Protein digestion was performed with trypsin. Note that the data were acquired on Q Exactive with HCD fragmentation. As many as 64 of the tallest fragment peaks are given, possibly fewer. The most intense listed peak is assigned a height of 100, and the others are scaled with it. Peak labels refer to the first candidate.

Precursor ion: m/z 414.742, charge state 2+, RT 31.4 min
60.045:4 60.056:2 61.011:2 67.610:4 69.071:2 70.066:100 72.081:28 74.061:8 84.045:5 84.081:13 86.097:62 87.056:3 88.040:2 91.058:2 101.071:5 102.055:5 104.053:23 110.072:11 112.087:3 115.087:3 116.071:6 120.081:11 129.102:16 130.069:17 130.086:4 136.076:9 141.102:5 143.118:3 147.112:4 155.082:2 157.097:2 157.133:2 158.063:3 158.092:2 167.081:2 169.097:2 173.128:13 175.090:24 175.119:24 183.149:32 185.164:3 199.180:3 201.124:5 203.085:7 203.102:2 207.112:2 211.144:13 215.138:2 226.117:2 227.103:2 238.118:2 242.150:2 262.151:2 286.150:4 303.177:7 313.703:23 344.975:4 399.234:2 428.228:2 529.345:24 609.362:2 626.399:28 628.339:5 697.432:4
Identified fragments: 175.119 (y(1)), 303.177 (y(2)), 529.345 (y(4)), 626.399 (y(5)), 313.703 (y(5)(2+)), 697.432 (y(6)), 203.085 (b(2)), 158.092 (y(1)-NH3), 286.150 (y(2)-NH3), 399.234 (y(3)-NH3), 175.090 (a(2)), 141.102 (int. AP-CO), 169.097 (int. AP), 183.149 (int. PI-CO), 211.144 (int. PI), 242.150 (int. IQ), 70.066 (P immonium), 84.045 (Q-NH3 immonium), 86.097 (L/I immonium), 101.071 (Q immonium), 104.053 (M immonium), 112.087 (R-NH3 immonium)
Sequences that fit:
  MAPIIQR (confidence 98%)
PTMs: none; Elemental formula: C36H65N11O9S; Calculated mass: 827.4687 Da